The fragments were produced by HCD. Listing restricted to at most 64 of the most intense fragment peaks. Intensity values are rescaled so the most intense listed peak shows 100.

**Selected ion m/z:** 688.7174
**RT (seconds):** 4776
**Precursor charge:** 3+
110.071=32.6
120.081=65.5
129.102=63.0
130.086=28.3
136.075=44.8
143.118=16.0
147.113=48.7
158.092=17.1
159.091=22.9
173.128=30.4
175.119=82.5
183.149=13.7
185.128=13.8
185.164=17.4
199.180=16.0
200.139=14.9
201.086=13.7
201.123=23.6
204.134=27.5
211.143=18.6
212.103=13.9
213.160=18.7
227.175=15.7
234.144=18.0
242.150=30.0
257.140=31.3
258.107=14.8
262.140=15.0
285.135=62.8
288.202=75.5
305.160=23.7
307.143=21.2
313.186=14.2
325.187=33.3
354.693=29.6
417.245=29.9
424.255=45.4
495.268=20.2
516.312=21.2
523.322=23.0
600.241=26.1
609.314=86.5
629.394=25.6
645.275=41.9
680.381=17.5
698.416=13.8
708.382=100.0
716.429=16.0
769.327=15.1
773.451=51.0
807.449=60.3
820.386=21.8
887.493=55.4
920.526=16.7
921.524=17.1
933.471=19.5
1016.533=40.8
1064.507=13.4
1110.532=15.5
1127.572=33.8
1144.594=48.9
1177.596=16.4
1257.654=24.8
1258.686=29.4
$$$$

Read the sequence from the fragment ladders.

The precursor sits at m/z 688.7174 with charge 3+, so the neutral mass is 2063.130 Da.

y ions: C-terminus first, starting mass water plus a proton (19.018):
y1 175.119: +156.101 = R
y2 288.202: +113.083 = L/I
y3 417.245: +129.043 = E
y4 516.312: +99.067 = V
y5 629.394: +113.082 = L/I
y6 716.429: +87.035 = S
y7 773.451: +57.022 = G
y8 887.493: +114.042 = N
y9 1016.533: +129.040 = E
y10 1144.594: +128.061 = Q
How far from the last y ion to MH+? 919.54 = an open gap

Take a proton (1.007) as the start and read the b series from the N-terminus:
b2 285.135: +284.128 = tentatively F + H, order unknown
b4 495.268: +210.133 = tentatively L/I + P, order unknown
b5 609.314: +114.046 = N
b6 708.382: +99.068 = V
b7 807.449: +99.067 = V
b8 920.526: +113.077 = L/I

Partial sequence: {284.128}{210.133}NVVLQENGSLVELR. L = Leu or Ile.

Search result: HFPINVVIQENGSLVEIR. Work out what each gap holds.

- HF: calculated 284.127, observed 284.128
- PI: calculated 210.137, observed 210.133
Total: 2063.116 Da calculated, 2063.130 Da from the precursor.

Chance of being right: 90%
Peak assignments:
m/z 110.071: immonium H
m/z 120.081: immonium F
m/z 158.092: y1-17
m/z 173.128: int. SL-28
m/z 175.119: y1
m/z 183.149: int. PI-28
m/z 185.164: int. VI-28
m/z 201.123: int. SL
m/z 211.143: int. PI
m/z 213.160: int. VI
m/z 242.150: int. IQ
m/z 257.140: a2
m/z 258.107: int. QE
m/z 285.135: b2
m/z 288.202: y2
m/z 305.160: b5^2+
m/z 313.186: int. NVV
m/z 325.187: int. PIN
m/z 354.693: b6^2+
m/z 417.245: y3
m/z 424.255: int. PINV
m/z 495.268: b4
m/z 516.312: y4
m/z 523.322: int. PINVV
m/z 609.314: b5
m/z 629.394: y5
m/z 698.416: y6-18
m/z 708.382: b6
m/z 716.429: y6
m/z 773.451: y7
m/z 807.449: b7
m/z 887.493: y8
m/z 920.526: b8
m/z 921.524: b8 13C
m/z 1016.533: y9
m/z 1127.572: y10-17
m/z 1144.594: y10